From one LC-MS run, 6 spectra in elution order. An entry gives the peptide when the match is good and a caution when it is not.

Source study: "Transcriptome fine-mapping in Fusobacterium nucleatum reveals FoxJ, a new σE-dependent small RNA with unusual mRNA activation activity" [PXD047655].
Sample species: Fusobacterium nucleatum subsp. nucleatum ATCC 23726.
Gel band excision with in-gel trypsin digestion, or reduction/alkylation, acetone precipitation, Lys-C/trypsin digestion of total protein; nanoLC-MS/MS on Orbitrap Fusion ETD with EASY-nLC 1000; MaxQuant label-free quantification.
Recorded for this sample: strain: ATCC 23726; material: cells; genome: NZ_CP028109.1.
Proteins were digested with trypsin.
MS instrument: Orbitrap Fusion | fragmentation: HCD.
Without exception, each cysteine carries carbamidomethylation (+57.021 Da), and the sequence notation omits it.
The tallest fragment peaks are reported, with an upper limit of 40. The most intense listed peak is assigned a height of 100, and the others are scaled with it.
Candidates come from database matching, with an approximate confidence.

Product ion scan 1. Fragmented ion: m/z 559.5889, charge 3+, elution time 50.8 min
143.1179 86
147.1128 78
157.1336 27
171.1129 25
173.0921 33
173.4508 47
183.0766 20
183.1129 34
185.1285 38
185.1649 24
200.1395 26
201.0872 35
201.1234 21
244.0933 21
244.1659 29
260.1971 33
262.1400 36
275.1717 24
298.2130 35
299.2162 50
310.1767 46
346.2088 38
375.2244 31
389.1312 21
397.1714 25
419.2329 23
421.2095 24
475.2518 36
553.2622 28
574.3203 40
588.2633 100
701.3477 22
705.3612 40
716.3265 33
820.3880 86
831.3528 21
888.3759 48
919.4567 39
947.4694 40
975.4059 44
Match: AKGTDDISGDYNEYK selected as M+1 - 0.99
PTMs: none; Chemical formula: C71H106N18O29; Backbone bonds with an ion: 9 of 14; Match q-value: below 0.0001; From protein: DUF4367 domain-containing protein (HMPREF0397_0255, D5RAM0)
Ions assigned: 147.1128 = y1 +K, 310.1767 = y2 +Y, 553.2622 = y4 +NE, 716.3265 = y5 +Y, 831.3528 = y6 +D, 888.3759 = y7 +G, 975.4059 = y8 +S, 200.1395 = b2 +AK, 588.2633 = b6, 701.3477 = b7 +I, 421.2095 = y3-H2O, 183.1129 = b2-NH3, 389.1312 = int. GTDD

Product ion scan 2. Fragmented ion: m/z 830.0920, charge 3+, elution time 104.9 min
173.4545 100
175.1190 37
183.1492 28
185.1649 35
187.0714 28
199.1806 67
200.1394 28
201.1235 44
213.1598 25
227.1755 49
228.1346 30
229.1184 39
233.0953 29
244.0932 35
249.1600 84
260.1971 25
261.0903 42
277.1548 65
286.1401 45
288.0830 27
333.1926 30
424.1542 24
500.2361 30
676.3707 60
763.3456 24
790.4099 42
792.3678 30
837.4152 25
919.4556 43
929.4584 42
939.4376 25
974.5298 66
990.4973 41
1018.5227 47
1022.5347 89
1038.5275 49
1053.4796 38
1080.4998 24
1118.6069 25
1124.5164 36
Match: ILDESVSNAIAAGEVVENPTSMIK selected as M+1 - 0.90
PTMs: none; Chemical formula: C106H179N27O39S; Backbone bonds with an ion: 7 of 23; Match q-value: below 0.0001; From protein: DNA mismatch repair protein MutL (mutL, D5RD84)
Ions assigned: 260.1971 = y2 +IK, 676.3707 = y6, 790.4099 = y7 +N, 919.4556 = y8 +E, 1018.5227 = y9 +V, 227.1755 = b2 +IL, 929.4584 = b9, 199.1806 = a2, 286.1401 = int. GEV

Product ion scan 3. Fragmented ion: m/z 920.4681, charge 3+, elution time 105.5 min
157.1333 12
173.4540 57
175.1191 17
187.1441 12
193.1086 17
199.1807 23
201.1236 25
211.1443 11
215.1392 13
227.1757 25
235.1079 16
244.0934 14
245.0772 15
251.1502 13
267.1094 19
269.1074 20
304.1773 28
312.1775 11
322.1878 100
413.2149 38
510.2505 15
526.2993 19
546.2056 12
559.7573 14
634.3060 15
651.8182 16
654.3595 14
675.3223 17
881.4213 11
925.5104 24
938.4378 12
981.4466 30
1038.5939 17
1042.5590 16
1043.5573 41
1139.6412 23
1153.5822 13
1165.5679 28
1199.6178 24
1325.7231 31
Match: ALHMGIEEGINHMWTISALQLHEK selected as M+1 - 0.99
PTMs: none; Chemical formula: C122H192N34O35S2; Backbone bonds with an ion: 14 of 23; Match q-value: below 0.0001; From protein: Glucosamine-6-phosphate deaminase (nagB, Q8REG1)
Ions assigned: 413.2149 = y3 +HEK, 526.2993 = y4 +L, 654.3595 = y5 +Q, 925.5104 = y8 +SAL, 1038.5939 = y9 +I, 1139.6412 = y10 +T, 1325.7231 = y11 +W, 1153.5822 = y20++, 322.1878 = b3 +ALH, 510.2505 = b5 +MG, 881.4213 = b8 +IEE, 938.4378 = b9 +G, 1165.5679 = b11 +IN, 651.8182 = b12++ +H, 304.1773 = b3-H2O, 157.1333 = a2, 187.1441 = int. TI-CO, 201.1236 = int. IS, 215.1392 = int. TI, 251.1502 = int. LH, 267.1094 = int. HE, 269.1074 = int. HM

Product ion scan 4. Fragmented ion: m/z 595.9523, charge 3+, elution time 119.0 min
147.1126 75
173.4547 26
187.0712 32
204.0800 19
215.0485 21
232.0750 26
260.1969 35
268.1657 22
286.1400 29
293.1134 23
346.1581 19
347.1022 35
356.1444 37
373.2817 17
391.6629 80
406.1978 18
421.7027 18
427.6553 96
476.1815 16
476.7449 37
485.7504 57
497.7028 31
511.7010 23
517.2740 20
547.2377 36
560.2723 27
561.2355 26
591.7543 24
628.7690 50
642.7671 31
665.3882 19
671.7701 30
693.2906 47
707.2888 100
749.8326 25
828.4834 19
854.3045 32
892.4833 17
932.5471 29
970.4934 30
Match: ACDALGLDPAVYELLK plus a calcium ion in place of two protons (+37.947 Da), site not determined - 0.40
Ions assigned: 147.1126 = y1 +K, 260.1969 = y2 +L, 373.2817 = y3 +L, 665.3882 = y5 +YE, 932.5471 = y8 +PAV, 232.0750 = b2 +AC, 347.1022 = b3 +D, 854.3045 = b8, 204.0800 = a2, 268.1657 = int. PAV, 406.1978 = int. YEL, 560.2723 = int. PAVYE

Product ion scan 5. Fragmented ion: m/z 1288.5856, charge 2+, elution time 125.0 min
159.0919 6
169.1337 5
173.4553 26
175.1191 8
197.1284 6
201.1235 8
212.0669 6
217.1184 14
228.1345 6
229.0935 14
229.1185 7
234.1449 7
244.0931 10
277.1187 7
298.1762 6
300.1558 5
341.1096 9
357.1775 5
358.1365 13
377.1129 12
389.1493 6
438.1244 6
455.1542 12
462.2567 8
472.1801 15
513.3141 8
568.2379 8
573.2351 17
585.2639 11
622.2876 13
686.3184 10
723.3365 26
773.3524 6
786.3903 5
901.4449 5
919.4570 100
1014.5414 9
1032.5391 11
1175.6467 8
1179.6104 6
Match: NNENIFEEYENFIPVTCDLSK selected as M+1 - 0.85; alternatively NNENIFEEYEN[Deamidated]FIPVTCDLSK - 0.15
The extra dalton could be deamidation or an isotope peak.
PTMs: only the fixed ones; Chemical formula: C113H167N27O40S; Backbone bonds with an ion: 11 of 20; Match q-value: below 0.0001; From protein: Oxidoreductase, short chain dehydrogenase/reductase family protein (sdh, D5REE0)
Ions assigned (first sequence): 234.1449 = y2 +SK, 462.2567 = y4 +DL, 622.2876 = y5 +C, 723.3365 = y6 +T, 919.4570 = y8 +PV, 1032.5391 = y9 +I, 1179.6104 = y10 +F, 229.0935 = b2 +NN, 358.1365 = b3 +E, 472.1801 = b4 +N, 585.2639 = b5 +I, 217.1184 = y2-NH3, 901.4449 = y8-H2O, 212.0669 = b2-NH3, 341.1096 = b3-NH3, 455.1542 = b4-NH3, 568.2379 = b5-NH3, 169.1337 = int. PV-CO, 197.1284 = int. PV, 201.1235 = int. VT, 228.1345 = int. NI, 229.1185 = int. DL, 244.0931 = int. NE, 277.1187 = int. FE, 298.1762 = int. PVT, 357.1775 = int. ENI, 377.1129 = int. TCD, 389.1493 = int. CDL, 573.2351 = int. PVTCD, 686.3184 = int. PVTCDL

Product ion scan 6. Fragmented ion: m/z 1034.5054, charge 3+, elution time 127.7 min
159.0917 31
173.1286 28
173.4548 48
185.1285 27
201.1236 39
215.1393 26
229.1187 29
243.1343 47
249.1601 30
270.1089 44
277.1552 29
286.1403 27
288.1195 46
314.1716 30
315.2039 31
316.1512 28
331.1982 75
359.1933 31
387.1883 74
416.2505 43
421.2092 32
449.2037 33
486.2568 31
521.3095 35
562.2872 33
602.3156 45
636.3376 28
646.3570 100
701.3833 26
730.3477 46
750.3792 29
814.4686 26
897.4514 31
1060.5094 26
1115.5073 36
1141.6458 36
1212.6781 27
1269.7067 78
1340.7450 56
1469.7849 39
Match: LGDYILTPVTFSSIDSASSSYFNN[Deamidated]NFIK - 0.85
PTMs: deamidation on N24; Chemical formula: C142H209N31O47; Backbone bonds with an ion: 8 of 27; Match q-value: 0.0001; From protein: Uncharacterized protein (HMPREF0397_0878, D5RCE3)
Ions assigned: 521.3095 = y4, 636.3376 = y5 +N[Deamidated], 750.3792 = y6 +N, 897.4514 = y7 +F, 1060.5094 = y8 +Y, 286.1403 = b3 +LGD, 449.2037 = b4 +Y, 562.2872 = b5 +I, 421.2092 = a4